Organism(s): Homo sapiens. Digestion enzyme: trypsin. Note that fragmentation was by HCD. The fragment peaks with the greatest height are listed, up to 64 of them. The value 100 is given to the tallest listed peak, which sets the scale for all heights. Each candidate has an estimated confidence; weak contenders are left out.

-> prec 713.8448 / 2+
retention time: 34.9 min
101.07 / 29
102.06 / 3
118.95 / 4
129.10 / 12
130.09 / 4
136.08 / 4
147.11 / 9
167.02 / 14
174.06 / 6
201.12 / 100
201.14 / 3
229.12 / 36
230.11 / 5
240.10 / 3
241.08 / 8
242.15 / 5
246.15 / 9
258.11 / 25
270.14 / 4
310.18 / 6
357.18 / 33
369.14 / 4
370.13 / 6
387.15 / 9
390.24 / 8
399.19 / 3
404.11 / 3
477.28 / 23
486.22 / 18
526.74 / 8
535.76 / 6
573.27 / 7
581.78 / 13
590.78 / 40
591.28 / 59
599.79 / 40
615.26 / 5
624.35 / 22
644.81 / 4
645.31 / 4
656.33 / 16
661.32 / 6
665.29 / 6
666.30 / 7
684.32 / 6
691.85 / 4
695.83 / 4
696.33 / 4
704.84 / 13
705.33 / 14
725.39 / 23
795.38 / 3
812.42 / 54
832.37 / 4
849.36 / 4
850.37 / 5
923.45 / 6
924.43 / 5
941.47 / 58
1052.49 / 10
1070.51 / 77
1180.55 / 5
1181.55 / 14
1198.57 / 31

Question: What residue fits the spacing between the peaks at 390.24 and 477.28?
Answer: The gap comes to 87.04. The residue that fits is serine (S), residue mass 87.03.

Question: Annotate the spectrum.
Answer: y1 (147.11) | y3 (390.24) | y4 (477.28) | y5 (624.35) | y6 (725.39) | y7 (812.42) | y8 (941.47) | y9 (1070.51) | y9^2 (535.76) | y10 (1198.57) | y10^2 (599.79) | y11^2 (656.33) | b2 (229.12) | b3 (357.18) | b4 (486.22) | b5 (615.26) | y1-H2O (129.10) | y1-NH3 (130.09) | y8-H2O (923.45) | y9-H2O (1052.49) | y10-H2O (1180.55) | y10-NH3 (1181.55) | y10-H2O^2 (590.78) | y10-NH3^2 (591.28) | a2 (201.12) | prec-H2O^2 (704.84) | prec-NH3^2 (705.33) | internal QE-CO (230.11) | internal QE-H2O (240.10) | internal IQ (242.15) | internal QE (258.11) | internal QEE-H2O (369.14) | internal QEE (387.15) | Q immonium (101.07) | E immonium (102.06)

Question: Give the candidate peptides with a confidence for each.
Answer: DIQEESTFSSRK (prob. 0.99)